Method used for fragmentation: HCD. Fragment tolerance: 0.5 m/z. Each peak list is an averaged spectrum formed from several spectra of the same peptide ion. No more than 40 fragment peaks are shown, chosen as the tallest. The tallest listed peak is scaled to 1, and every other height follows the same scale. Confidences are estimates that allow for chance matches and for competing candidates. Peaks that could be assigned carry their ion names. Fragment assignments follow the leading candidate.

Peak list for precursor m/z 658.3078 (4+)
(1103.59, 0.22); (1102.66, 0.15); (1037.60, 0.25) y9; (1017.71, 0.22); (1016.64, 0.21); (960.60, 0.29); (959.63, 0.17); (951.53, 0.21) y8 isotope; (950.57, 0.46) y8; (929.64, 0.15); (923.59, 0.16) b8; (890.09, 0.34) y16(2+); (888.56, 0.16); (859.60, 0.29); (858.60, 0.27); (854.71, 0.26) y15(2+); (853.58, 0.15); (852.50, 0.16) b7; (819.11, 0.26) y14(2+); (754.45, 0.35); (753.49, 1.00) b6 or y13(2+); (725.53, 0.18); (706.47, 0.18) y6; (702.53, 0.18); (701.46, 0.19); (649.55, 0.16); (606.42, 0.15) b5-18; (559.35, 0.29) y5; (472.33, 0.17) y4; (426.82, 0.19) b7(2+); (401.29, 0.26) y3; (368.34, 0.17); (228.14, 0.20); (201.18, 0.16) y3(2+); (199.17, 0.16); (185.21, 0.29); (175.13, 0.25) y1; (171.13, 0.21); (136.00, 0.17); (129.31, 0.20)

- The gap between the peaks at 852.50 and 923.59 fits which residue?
  The difference is 71.09, which corresponds to alanine (A), residue mass 71.04.

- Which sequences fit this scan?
  RWPPSEVAAMDTDHSPFFSAPER (prob. 99%)

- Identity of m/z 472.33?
  m/z 472.33 is identified as y4, representing the last 4 residues (APER), charge 1+.

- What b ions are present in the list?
  b7 and b8.

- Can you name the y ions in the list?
  y1, y3, y4, y5, y6, y8, y9, y14, y15 and y16.